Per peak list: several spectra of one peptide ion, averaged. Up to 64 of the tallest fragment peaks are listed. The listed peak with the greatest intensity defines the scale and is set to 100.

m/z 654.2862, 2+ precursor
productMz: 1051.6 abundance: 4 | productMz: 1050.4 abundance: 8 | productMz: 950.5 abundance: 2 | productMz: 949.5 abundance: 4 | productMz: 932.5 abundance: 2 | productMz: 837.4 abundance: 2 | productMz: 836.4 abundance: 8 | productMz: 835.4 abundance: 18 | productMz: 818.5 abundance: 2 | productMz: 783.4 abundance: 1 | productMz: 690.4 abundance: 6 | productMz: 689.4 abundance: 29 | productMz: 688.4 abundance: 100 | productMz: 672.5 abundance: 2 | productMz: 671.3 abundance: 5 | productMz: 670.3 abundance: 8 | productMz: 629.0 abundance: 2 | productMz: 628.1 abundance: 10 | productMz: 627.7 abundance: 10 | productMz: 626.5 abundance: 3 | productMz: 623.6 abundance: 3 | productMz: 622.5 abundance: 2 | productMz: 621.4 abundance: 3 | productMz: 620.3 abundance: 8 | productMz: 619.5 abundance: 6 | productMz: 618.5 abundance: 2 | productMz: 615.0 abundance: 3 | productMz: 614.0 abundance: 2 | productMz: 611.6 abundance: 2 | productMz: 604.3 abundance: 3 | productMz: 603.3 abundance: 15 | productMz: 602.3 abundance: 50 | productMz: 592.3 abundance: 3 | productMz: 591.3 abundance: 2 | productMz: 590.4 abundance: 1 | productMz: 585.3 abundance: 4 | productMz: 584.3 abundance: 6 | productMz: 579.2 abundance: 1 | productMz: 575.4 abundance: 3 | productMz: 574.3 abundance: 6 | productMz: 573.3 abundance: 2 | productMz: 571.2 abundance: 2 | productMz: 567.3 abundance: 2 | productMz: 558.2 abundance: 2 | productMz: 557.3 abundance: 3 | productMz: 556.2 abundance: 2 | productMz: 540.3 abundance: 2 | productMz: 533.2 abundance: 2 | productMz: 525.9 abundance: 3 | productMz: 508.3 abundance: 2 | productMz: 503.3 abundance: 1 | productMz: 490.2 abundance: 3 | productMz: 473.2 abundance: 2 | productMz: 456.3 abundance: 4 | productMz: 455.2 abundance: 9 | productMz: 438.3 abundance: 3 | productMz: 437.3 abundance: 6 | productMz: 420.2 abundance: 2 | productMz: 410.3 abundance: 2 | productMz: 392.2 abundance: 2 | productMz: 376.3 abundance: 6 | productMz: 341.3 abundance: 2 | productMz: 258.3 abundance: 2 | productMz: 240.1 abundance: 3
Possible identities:
- EQTNFPTNGYH	99%
Modifications: none
Source protein: Tubulin-specific chaperone A (alp31, Q9Y703)
Residues: 109-119
Order not shown by the fragments: E1-Q2, G9-H11
Fragment assignments: {"240.1": "b_2-H2O", "341.3": "b_3-H2O", "376.3": "y_3", "455.2": "b_4-H2O", "490.2": "y_4", "525.9": "y_9(2+)", "574.3": "y_5-NH3", "591.3": "y_5", "592.3": "a_5", "602.3": "b_5-H2O", "620.3": "b_5", "621.4": "b_5 13C", "670.3": "y_6-H2O", "688.4": "y_6", "689.4": "y_6 13C", "835.4": "y_7", "836.4": "y_7 13C", "949.5": "y_8", "950.5": "y_8 13C"}

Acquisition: Organism: Schizosaccharomyces pombe. Fragment ions were generated by CID. Low-resolution MS/MS; allow 0.5 m/z on fragment masses.